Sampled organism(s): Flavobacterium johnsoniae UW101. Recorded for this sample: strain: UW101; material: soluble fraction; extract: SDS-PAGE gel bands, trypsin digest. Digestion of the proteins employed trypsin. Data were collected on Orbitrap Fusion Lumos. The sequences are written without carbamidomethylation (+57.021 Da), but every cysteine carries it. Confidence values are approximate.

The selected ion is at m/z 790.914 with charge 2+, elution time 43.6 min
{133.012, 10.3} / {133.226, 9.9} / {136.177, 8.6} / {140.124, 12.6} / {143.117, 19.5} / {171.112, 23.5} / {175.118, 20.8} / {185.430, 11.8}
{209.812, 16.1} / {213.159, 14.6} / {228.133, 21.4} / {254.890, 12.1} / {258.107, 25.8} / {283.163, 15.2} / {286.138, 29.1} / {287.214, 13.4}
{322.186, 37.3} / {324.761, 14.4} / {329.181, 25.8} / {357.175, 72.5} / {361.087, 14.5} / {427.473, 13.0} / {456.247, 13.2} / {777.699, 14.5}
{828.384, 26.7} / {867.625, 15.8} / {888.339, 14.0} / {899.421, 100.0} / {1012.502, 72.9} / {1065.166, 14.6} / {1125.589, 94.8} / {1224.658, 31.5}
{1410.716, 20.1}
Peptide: VAGEVLIAFETEFR, very strong, 99%
Modified residues: none; Calculated mass: 1579.8246 Da; Explained intensity: 75%; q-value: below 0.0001; From protein: Small ribosomal subunit protein bS6 (rpsF, A5FE77); Residues: 67-80; Organism: Flavobacterium johnsoniae; Precursor neutral mass: 1579.813 Da
Labelled peaks:
y7 899.421
y9 1125.589
y8 1012.502
b4 357.175
y2 322.186
y10 1224.658
GEV internal 286.138
y6 828.384
AGE internal 258.107
a4 329.181
b2 171.112
b3 228.133
y1 175.118
y12 1410.716
a2 143.117
VL internal 213.159
b5 456.247